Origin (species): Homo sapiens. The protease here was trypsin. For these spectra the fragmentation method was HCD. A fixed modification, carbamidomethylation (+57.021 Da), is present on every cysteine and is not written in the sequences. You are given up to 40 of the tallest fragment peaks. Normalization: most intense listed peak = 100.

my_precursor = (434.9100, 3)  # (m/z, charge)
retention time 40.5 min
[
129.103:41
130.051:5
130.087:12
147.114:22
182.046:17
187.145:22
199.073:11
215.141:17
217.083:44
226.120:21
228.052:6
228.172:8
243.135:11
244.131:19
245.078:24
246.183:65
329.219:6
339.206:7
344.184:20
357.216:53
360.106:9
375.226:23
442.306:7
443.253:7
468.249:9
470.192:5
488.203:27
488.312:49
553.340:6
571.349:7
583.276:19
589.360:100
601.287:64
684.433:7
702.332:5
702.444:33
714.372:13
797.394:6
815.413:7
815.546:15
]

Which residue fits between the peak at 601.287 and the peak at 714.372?
Observed 113.085, residue mass 113.084, matched to leucine or isoleucine (L/I).

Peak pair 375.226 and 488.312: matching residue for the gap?
The spacing comes out at 113.086. That corresponds to leucine or isoleucine (L/I), residue mass 113.084.

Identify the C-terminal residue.
Lysine, symbol K.

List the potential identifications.
- N[Deamidated]EDKILTIEVK (90%)

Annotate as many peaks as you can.
- 129.103: y1-H2O
- 130.087: y1-NH3
- 147.114: y1
- 187.145: int. LT-CO
- 215.141: int. LT
- 217.083: a2
- 228.052: b2-NH3
- 228.172: y2-H2O
- 243.135: int. IE
- 244.131: int. DK
- 245.078: b2
- 246.183: y2
- 344.184: int. TIE
- 357.216: y3-H2O
- 360.106: b3
- 375.226: y3
- 443.253: int. TIEV
- 470.192: b4-H2O
- 488.203: b4
- 488.312: y4
- 571.349: y5-H2O
- 583.276: b5-H2O
- 589.360: y5
- 601.287: b5
- 684.433: y6-H2O
- 702.444: y6
- 714.372: b6
- 815.413: b7

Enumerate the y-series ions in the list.
y1, y2, y3, y4, y5 and y6.

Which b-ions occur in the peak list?
b2, b3, b4, b5, b6 and b7.